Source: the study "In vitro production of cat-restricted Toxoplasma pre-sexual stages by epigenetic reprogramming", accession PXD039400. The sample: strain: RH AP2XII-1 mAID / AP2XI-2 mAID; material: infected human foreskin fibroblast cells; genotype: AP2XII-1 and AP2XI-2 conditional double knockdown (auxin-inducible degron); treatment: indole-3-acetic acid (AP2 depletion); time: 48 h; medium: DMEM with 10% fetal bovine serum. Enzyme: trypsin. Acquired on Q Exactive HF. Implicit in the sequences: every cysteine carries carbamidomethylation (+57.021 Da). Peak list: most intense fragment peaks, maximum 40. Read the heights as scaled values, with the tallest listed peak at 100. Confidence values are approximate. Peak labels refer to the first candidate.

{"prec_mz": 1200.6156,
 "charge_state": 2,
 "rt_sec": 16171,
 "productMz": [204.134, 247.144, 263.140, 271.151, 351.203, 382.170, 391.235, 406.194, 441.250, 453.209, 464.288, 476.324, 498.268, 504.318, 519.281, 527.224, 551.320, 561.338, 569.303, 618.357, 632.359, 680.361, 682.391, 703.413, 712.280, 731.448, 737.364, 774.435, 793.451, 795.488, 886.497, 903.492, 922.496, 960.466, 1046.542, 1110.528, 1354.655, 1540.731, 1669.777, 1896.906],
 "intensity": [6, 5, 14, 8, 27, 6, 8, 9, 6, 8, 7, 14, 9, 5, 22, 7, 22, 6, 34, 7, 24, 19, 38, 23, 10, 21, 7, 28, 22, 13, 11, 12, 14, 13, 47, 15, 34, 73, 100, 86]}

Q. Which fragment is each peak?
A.
204.134 y_2+
263.140 int. VY
351.203 y_3+
391.235 b_3+
464.288 y_4+
476.324 a_4+
504.318 b_4+
551.320 y_5+
561.338 b_5+
618.357 b_6+
680.361 y_6+
731.448 b_7+
793.451 y_7+
922.496 y_8+
960.466 b_18-NH3++
1046.542 b_10+
1354.655 y_12+
1540.731 y_14+
1669.777 y_15+
1896.906 y_18+

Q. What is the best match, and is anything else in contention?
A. KVYIGGIEADTTTEELESIFGK
Conf.: secure